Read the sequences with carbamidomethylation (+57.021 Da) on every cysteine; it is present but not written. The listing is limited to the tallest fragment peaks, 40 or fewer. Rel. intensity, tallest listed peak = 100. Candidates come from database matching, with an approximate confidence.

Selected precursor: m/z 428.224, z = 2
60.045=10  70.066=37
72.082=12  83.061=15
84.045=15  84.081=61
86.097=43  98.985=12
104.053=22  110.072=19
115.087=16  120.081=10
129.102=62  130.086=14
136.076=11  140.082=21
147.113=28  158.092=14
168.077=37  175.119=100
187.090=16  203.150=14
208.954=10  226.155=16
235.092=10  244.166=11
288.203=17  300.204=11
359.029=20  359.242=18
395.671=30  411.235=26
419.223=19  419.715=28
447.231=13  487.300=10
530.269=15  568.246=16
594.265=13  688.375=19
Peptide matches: {"QGS[Dehydrated]NQAIR": "weak"}
Peak labels: 84.045 (imm. Q-NH3), 86.097 (imm. L/I), 158.092 (a2), 168.077 (b2-H2O), 175.119 (y1), 288.203 (y2), 359.242 (y3), 419.223 (prec-H2O²⁺), 419.715 (prec-NH3²⁺), 487.300 (y4), 568.246 (b6)

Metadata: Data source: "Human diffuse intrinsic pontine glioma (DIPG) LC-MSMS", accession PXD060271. Sample from Homo sapiens. Conditions of this sample: material: cells; extract: anti-Flag immunoprecipitation. Digestion of the proteins employed trypsin. MS instrument: Q Exactive HF | fragmentation: HCD.